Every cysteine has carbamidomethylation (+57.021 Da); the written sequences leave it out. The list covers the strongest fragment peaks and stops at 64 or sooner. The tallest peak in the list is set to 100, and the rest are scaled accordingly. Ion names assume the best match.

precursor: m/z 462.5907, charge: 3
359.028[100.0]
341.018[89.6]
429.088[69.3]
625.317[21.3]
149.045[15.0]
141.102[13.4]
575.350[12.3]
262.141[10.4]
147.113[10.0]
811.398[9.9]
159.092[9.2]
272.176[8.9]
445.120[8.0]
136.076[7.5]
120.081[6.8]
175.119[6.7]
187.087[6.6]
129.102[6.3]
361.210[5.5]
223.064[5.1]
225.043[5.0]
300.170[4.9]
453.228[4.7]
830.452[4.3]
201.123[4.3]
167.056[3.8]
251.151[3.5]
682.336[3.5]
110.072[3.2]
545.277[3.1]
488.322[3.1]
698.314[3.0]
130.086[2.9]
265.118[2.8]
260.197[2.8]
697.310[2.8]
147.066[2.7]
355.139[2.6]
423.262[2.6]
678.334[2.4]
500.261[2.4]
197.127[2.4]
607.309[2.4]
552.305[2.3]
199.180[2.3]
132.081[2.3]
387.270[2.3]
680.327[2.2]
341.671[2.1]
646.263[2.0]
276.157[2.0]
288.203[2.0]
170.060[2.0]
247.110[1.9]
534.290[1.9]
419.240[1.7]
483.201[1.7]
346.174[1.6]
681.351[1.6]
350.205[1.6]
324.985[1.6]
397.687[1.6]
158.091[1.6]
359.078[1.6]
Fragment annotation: 175.119 y1; 288.203 y2; 387.270 y3; 488.322 y4; 575.350 y5; 251.151 b2; 158.091 y1-NH3; 419.240 b4-H2O; 110.072 H immonium
Leading candidate: LHSVCTLSTVLR
Confidence: 90%
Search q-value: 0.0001 | Protein match: Uridine 5'-monophosphate synthase (UMPS, A0AAA9SEE4) | Location: 170-181 | Protein's organism: Bos taurus | Residues whose order the peaks leave open: L1-H2, S3-L7

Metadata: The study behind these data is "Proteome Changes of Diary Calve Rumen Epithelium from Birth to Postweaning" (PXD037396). In terms of species, the sample is from Bos taurus. Sample details: strain: Holstein; material: rumen epithelium. Proteins were proteolysed with trypsin. MS instrument: Q Exactive HF | fragmentation: HCD.